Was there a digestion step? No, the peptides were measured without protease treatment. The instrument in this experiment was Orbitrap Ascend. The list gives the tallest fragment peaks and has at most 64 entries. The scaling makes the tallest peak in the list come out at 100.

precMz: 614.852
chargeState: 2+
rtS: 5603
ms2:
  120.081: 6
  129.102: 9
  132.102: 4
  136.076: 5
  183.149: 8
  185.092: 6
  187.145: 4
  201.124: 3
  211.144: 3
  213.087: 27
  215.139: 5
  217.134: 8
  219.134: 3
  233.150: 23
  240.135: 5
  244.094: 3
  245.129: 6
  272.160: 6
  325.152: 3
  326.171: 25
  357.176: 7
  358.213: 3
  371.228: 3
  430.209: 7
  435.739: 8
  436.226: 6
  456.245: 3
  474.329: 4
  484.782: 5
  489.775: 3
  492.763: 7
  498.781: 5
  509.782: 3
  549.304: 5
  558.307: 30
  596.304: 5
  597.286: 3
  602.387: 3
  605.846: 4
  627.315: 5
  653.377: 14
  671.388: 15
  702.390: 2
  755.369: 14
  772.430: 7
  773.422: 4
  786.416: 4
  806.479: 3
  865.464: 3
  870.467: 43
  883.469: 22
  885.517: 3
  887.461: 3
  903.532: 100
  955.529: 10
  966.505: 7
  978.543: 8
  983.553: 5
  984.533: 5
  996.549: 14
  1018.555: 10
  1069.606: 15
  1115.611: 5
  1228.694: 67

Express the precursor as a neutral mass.
1227.689 Da, from (m/z − 1.00728) × 2.

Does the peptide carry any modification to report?
The answer is no.

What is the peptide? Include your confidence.
LPDPGFQKITL
Estimated confidence: near certain

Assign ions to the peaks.
ion	m/z
y1	132.102
y2	233.150
y4	474.329
y5	602.387
y7	806.479
y8	903.532
y9	1018.555
y9++	509.782
y10	1115.611
y10++	558.307
b2	211.144
b3	326.171
b6	627.315
b7	755.369
b8	883.469
b9	996.549
b9++	498.781
b10++	549.304
y2-H2O	215.139
y8-H2O	885.517
b8-H2O	865.464
b9-H2O	978.543
b9-H2O++	489.775
a2	183.149
p-H2O++	605.846
p	1228.694
internal PD-CO	185.092
internal PD	213.087
internal PGFQ	430.209
internal PGFQKI	671.388
immonium F	120.081

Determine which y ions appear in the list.
y1, y2, y4, y5, y7, y8, y9 and y10.